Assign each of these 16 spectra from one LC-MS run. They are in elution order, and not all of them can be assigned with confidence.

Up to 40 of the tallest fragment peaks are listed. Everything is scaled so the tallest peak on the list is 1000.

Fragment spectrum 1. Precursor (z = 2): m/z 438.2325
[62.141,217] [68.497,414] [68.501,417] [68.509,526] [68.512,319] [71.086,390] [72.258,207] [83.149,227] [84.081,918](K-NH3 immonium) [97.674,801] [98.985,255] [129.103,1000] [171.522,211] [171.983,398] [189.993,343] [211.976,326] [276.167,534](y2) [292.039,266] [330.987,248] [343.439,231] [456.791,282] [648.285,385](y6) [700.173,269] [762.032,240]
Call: KVAGEDTR
Conf.: 0.65
Not ruled out: something else, 0.35
Neutral mass: 874.450 Da

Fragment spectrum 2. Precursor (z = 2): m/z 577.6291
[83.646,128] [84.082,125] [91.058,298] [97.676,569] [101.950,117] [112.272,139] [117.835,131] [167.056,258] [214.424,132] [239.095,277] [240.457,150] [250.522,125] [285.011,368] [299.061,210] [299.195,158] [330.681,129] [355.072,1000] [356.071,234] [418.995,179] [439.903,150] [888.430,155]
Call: no peptide assigned
Neutral mass: 1153.244 Da

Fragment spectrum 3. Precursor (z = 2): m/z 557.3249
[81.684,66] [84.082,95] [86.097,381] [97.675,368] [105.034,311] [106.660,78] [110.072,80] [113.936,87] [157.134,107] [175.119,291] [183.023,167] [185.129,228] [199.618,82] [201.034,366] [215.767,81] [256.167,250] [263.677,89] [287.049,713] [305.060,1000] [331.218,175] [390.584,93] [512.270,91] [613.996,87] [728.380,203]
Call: no reliable match
Neutral mass: 1112.635 Da

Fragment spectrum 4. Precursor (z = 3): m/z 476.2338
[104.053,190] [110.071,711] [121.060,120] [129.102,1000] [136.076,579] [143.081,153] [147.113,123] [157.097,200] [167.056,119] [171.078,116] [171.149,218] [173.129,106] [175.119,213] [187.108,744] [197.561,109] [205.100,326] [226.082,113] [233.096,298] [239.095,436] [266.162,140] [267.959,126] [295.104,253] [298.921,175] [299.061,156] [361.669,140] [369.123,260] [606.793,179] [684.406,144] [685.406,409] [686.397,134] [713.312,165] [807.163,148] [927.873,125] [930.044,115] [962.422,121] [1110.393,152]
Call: unassigned
Neutral mass: 1425.680 Da

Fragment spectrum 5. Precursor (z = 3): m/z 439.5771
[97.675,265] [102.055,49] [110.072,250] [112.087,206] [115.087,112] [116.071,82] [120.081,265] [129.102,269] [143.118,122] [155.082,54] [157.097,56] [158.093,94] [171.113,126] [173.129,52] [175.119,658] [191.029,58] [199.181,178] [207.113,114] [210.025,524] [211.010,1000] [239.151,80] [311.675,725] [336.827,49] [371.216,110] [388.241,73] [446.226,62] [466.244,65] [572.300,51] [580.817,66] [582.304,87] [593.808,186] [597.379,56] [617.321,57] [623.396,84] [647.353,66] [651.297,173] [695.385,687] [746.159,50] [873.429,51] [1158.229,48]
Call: not identified
Neutral mass: 1315.709 Da

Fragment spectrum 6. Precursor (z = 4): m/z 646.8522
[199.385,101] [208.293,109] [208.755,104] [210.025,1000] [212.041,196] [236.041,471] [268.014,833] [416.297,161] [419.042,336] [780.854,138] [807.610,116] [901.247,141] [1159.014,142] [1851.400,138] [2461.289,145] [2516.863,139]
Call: unidentified
Neutral mass: 2583.380 Da

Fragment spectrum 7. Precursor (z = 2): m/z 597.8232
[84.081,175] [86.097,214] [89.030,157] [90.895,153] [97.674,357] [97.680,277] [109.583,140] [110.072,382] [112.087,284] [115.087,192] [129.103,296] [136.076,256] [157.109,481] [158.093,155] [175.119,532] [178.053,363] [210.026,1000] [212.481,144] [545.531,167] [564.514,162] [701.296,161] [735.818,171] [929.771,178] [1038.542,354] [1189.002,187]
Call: no reliable match
Neutral mass: 1193.632 Da

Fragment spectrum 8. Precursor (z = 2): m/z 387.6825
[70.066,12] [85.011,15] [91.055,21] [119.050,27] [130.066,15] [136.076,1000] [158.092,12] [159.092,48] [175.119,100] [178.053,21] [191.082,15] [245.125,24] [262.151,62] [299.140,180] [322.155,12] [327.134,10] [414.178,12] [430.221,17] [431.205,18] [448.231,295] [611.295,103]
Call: not identified
Neutral mass: 773.350 Da

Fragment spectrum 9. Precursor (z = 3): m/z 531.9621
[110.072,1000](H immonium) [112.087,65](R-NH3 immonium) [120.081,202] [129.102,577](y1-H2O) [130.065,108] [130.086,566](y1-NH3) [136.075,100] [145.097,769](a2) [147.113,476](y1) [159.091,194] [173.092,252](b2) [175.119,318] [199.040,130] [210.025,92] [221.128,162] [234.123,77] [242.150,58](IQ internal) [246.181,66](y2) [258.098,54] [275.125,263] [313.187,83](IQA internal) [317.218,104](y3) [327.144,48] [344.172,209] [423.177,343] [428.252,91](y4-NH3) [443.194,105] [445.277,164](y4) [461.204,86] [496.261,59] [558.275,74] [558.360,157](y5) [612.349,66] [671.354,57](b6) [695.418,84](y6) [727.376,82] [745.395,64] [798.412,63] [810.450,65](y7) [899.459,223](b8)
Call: TADNRIIDHIQAVK
Conf.: 0.99
Mods: none
Calculated mass: 1592.8635 Da
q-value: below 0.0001
Neutral mass: 1592.864 Da

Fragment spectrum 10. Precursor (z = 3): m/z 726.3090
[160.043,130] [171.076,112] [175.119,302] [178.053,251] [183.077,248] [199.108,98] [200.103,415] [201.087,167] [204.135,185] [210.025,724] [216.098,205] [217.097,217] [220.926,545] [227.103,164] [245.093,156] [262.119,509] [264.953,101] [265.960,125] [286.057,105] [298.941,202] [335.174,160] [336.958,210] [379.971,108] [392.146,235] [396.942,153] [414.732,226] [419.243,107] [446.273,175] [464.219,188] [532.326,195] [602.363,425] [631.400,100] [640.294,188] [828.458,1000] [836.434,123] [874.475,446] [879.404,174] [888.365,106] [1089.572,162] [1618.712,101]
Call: unassigned
Neutral mass: 2175.905 Da

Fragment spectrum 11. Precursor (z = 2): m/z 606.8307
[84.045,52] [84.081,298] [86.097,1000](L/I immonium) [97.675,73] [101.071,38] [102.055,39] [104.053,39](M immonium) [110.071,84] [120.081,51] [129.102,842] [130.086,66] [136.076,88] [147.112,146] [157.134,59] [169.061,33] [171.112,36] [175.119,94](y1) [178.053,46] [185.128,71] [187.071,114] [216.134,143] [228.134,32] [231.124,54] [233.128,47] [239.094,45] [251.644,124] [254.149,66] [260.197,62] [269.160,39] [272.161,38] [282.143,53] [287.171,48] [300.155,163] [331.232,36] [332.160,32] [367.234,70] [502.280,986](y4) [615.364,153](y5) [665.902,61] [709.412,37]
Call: TRDGAPLPMVR
Conf.: 0.25
Not ruled out: something else, 0.75
Neutral mass: 1211.647 Da

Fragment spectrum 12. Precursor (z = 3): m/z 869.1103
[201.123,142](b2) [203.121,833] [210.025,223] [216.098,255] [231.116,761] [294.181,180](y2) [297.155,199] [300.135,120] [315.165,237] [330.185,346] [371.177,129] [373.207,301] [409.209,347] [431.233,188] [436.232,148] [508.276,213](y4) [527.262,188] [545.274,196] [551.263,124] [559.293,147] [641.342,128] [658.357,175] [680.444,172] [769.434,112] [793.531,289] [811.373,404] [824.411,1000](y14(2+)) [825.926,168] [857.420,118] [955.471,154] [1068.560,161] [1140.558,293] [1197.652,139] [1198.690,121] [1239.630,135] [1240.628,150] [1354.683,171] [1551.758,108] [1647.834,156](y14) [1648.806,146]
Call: LSTSNVELNVPTNKSTPWEDVFK
Conf.: 0.35
Not ruled out: something else, 0.65
Neutral mass: 2604.309 Da

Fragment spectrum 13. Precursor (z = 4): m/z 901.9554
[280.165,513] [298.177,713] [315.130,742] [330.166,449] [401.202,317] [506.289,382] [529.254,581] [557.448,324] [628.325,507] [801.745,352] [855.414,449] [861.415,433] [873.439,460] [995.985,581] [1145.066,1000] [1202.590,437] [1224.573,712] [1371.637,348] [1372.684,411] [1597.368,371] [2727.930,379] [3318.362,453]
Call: no peptide assigned
Neutral mass: 3603.792 Da

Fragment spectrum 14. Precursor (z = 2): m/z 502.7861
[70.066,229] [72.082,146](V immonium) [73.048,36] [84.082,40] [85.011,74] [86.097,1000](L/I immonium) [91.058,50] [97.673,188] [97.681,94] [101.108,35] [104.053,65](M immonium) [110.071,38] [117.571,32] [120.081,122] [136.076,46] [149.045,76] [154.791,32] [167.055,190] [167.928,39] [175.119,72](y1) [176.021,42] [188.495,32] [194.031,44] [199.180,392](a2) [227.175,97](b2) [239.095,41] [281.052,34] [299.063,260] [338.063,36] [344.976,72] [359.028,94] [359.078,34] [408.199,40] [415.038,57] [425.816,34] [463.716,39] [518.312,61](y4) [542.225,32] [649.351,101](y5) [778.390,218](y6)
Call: LLEMVMLR
Conf.: 0.65
Not ruled out: something else, 0.35
Neutral mass: 1003.558 Da

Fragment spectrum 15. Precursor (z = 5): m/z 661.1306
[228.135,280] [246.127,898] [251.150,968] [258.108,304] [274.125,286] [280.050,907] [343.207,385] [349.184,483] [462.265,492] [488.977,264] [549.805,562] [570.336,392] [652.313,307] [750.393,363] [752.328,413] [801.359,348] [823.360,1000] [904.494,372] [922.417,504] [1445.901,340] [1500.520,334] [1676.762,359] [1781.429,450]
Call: unidentified
Neutral mass: 3300.617 Da

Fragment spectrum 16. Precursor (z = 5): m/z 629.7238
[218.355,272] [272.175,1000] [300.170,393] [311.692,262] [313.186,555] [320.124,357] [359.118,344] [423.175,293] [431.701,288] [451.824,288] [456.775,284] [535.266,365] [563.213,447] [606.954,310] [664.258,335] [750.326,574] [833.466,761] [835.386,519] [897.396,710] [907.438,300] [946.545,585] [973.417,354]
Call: none found
Neutral mass: 3143.583 Da

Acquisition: Organisms in this study: Leishmania tarentolae and Trypanosoma cruzi cruzi. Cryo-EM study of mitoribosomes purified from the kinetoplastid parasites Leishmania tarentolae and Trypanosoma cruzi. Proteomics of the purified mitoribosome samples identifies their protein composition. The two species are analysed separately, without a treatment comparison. The proteins had been digested by trypsin. Fragmentation by HCD; spectra measured on Q Exactive.